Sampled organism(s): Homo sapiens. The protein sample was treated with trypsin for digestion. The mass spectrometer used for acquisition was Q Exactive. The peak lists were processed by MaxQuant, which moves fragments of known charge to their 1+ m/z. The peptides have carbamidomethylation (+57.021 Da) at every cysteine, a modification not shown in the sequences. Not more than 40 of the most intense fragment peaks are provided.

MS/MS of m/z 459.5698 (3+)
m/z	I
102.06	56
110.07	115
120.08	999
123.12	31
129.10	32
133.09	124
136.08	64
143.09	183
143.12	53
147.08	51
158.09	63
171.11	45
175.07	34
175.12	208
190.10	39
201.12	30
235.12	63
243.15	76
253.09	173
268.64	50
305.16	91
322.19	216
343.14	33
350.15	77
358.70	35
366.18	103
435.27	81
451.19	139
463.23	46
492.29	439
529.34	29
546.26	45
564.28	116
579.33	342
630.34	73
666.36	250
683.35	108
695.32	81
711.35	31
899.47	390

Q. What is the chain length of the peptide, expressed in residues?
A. 12 residues.

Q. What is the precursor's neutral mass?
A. It comes to 1375.688 Da, via (m/z − 1.00728) × 3.

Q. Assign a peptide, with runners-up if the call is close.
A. TPHDLFSSGLFR
Posterior probability: 99%

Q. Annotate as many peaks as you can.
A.
110.07 imm H
120.08 imm F
147.08 internal SS-CO
158.09 y(1)-NH3
171.11 a(2)
175.07 internal SS
175.12 y(1)
235.12 internal PH
253.09 internal HD
305.16 y(2)-NH3
322.19 y(2)
350.15 internal PHD
366.18 internal HDL
435.27 y(3)
451.19 b(4)
463.23 internal PHDL
492.29 y(4)
546.26 b(5)-H2O
564.28 b(5)
579.33 y(5)
666.36 y(6)
683.35 a(6)
711.35 b(6)